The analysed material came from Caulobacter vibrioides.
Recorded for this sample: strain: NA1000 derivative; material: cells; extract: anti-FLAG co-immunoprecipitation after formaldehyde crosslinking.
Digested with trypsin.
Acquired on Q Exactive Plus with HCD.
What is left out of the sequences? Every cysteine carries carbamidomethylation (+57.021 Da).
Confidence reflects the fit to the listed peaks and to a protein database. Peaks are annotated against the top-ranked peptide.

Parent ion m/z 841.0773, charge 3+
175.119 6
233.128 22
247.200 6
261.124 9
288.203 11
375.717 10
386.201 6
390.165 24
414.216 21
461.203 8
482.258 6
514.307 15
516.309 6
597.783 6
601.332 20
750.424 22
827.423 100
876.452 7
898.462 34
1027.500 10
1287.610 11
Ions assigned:
827.423 y7
898.462 y8
390.165 internal PYE
233.128 internal PY-CO
414.216 y7²⁺
601.332 y5
514.307 b5
1287.610 y11
288.203 y2
1027.500 y9
261.124 internal PY
461.203 internal PYEA
876.452 b8
175.119 y1
386.201 b4
Sequences that fit:
1. SGQLKNFTGVDSPYEAPESPELR, 90%
Mods: none
Chemical formula: C110H169N29O39
Monoisotopic mass: 2520.2132 Da
Precursor error: -1.3 ppm
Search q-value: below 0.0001
From protein: Multifunctional fusion protein (cysC, A0A0H3C9Q7)
Residues: 585-607
Species: Caulobacter vibrioides
Precursor neutral mass: 2520.210 Da